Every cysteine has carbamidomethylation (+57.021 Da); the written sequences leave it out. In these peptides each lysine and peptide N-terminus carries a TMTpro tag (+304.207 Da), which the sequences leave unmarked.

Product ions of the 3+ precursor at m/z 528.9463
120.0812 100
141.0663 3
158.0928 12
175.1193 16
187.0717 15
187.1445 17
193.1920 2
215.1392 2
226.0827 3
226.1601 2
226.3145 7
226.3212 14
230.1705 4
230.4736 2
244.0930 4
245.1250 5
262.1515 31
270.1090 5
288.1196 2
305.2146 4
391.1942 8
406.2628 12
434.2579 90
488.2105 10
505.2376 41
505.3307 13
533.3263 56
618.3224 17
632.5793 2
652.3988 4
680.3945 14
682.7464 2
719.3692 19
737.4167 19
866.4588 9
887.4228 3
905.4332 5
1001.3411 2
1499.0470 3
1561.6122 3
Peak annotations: 120.0812 is imm. F; 158.0928 is y1-NH3; 175.1193 is y1; 187.0717 is internal-GE; 187.1445 is internal-TL-CO; 215.1392 is internal-TL; 226.0827 is internal-NE-H2O; 244.0930 is internal-NE; 245.1250 is y2-NH3; 262.1515 is y2; 270.1090 is internal-GET-H2O; 288.1196 is internal-GET; 305.2146 is cleaved tag; 391.1942 is y3; 406.2628 is a1; 434.2579 is b1; 488.2105 is y4-NH3; 505.2376 is y4; 505.3307 is a2; 533.3263 is b2; 618.3224 is y5; 652.3988 is a3; 680.3945 is b3; 719.3692 is y6; 737.4167 is b4; 866.4588 is b5; 887.4228 is y8-H2O; 905.4332 is y8
Potential peptides:
- EVFGETLNESR (0.99)
PTMs: only the fixed ones | Molecular formula: C62[13C]7H110N16[15N]2O24 | Calculated mass: 1583.8116 Da | Precursor error: +3.5 ppm | Matched intensity: 92% | Backbone bonds with an ion: 10 of 10 | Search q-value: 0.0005 | Organism: Rattus norvegicus | Measured neutral mass: 1583.817 Da | Order not shown by the fragments: none

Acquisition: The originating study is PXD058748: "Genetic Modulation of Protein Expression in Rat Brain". Sample species: Rattus norvegicus. Sample details: material: whole brain. The protein sample was treated with trypsin for digestion. Fragmentation was carried out by HCD, with Orbitrap Fusion as the instrument.